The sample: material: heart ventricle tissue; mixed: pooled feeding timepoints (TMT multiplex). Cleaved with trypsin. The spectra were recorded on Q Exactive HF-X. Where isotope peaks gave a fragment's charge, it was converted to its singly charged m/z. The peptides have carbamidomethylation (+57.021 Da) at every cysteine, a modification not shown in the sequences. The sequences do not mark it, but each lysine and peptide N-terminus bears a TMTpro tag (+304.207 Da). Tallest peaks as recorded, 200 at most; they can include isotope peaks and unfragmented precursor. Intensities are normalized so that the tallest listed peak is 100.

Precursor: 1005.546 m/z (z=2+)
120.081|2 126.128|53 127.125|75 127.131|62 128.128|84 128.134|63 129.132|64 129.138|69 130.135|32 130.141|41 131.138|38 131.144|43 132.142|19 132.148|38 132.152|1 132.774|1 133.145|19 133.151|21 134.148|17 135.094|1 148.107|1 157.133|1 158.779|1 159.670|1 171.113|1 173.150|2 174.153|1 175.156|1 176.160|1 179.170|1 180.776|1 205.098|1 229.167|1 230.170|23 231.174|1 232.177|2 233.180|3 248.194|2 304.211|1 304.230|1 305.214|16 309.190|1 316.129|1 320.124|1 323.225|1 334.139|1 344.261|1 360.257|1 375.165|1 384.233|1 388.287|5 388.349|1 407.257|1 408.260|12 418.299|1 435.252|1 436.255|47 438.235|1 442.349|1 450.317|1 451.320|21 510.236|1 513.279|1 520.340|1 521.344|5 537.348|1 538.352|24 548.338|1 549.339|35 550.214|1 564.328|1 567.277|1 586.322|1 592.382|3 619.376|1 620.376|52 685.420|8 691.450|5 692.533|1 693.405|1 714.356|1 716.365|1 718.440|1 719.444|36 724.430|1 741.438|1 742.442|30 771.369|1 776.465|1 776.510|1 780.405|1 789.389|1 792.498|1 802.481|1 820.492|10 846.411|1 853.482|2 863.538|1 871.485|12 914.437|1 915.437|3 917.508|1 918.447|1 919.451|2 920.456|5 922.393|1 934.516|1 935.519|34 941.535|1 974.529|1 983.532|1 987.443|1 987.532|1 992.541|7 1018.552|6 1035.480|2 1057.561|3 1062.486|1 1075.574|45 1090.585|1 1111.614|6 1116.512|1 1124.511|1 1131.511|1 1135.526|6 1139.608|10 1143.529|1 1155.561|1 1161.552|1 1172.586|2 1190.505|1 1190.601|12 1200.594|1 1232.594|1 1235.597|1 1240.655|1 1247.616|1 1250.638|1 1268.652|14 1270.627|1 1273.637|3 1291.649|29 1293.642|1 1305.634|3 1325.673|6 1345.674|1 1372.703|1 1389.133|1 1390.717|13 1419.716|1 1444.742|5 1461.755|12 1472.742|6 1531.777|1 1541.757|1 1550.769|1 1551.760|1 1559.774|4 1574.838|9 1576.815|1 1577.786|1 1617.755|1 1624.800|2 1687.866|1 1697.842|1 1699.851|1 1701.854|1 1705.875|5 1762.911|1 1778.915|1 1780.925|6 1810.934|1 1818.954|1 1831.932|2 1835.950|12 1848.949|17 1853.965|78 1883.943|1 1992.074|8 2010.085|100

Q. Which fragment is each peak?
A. 120.081 = immonium F; 126.128 = tag reporter; 127.125 = tag reporter; 127.131 = tag reporter; 128.128 = tag reporter; 128.134 = tag reporter; 129.132 = tag reporter; 129.138 = tag reporter; 130.135 = tag reporter; 130.141 = tag reporter; 131.138 = tag reporter; 131.144 = tag reporter; 132.142 = tag reporter; 132.148 = tag reporter; 132.152 = tag reporter; 133.145 = tag reporter; 133.151 = tag reporter; 134.148 = tag reporter; 171.113 = int(AV); 205.098 = int(GF); 305.214 = tag ion; 316.129 = int(GFE-H2O); 320.124 = int(DGF); 334.139 = int(GFE); 408.260 = a1+; 436.255 = b1+; 451.320 = y1+; 520.340 = y2-H2O+; 521.344 = a2+; 538.352 = y2+; 549.339 = b2+; 592.382 = a3+; 620.376 = b3+; 685.420 = y3+; 691.450 = a4+; 719.444 = b4+; 724.430 = y4-H2O+; 742.442 = y4+; 792.498 = a5+; 802.481 = b5-H2O+; 820.492 = b5+; 853.482 = y5-H2O+; 871.485 = y5+; 917.508 = b6-H2O+; 935.519 = b6+; 974.529 = b7-H2O+; 992.541 = b7+; 1018.552 = y6+; 1057.561 = y7-H2O+; 1075.574 = y7+; 1111.614 = a8+; 1139.608 = b8+; 1172.586 = y8-H2O+; 1190.601 = y8+; 1240.655 = a9+; 1250.638 = b9-H2O+; 1268.652 = b9+; 1273.637 = y9-H2O+; 1291.649 = y9+; 1325.673 = b10+; 1372.703 = y10-H2O+; 1390.717 = y10+; 1444.742 = a11+; 1461.755 = y11+; 1472.742 = b11+; 1531.777 = a12+; 1541.757 = b12-H2O+; 1559.774 = b12+; 1574.838 = y12+; 2010.085 = parent+

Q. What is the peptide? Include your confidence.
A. MLAVTDGFEGFSK (99%)

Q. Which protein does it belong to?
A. ATP-dependent 6-phosphofructokinase (PFKP, A0A9F2PLJ8), residues 433 to 445.

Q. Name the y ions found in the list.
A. y1, y2, y3, y4, y5, y6, y7, y8, y9, y10, y11 and y12.

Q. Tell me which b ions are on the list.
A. b1, b2, b3, b4, b5, b6, b7, b8, b9, b10, b11 and b12.

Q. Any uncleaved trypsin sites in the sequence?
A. No missed cleavages.